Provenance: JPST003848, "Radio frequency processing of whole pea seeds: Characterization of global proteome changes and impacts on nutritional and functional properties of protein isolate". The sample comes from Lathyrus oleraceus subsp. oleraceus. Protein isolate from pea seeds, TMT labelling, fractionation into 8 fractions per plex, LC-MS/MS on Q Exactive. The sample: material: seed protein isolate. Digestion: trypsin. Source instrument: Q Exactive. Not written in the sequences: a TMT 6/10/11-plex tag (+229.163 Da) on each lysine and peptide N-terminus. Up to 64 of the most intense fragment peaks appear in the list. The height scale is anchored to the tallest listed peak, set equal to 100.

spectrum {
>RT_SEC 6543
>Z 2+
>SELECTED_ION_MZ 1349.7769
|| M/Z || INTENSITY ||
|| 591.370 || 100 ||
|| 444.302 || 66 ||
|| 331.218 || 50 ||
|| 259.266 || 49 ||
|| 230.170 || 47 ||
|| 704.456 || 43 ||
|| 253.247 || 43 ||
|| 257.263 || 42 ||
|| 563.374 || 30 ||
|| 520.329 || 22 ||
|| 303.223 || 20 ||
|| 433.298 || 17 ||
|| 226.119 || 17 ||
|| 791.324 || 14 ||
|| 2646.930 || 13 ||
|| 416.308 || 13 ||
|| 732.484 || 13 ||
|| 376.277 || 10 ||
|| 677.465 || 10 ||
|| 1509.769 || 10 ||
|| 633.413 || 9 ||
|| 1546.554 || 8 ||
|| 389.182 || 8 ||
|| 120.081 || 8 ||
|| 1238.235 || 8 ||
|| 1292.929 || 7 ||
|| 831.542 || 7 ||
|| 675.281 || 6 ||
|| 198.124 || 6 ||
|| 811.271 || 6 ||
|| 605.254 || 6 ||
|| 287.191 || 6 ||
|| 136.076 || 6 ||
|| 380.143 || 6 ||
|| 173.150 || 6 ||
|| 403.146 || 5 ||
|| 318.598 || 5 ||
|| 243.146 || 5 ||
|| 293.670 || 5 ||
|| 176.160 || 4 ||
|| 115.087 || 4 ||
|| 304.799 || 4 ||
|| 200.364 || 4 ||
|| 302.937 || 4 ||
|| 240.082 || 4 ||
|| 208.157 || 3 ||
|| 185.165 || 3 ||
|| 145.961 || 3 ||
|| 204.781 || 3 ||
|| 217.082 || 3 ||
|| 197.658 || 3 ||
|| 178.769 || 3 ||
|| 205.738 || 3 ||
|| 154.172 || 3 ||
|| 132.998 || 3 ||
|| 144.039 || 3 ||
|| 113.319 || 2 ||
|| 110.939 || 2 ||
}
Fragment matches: 376.277: y(1), 433.298: y(2), 520.329: y(3), 633.413: y(4), 732.484: y(5), 831.542: y(6), 331.218: b(1), 444.302: b(2), 591.370: b(3), 704.456: b(4), 303.223: a(1), 416.308: a(2), 563.374: a(3), 198.124: internal-PQ-28, 217.082: internal-TD, 226.119: internal-PQ, 380.143: internal-YTD, 389.182: internal-PQY, 403.146: internal-TDAD, 605.254: internal-PQYTD, 120.081: imm. F, 136.076: imm. Y, 230.170: whole tag
Ranking:
1. TLFLPQYTDADFILVVLSGK (low)
2. TIFLPQYTDADFILVVLSGK (low)
Measured neutral mass: 2697.539 Da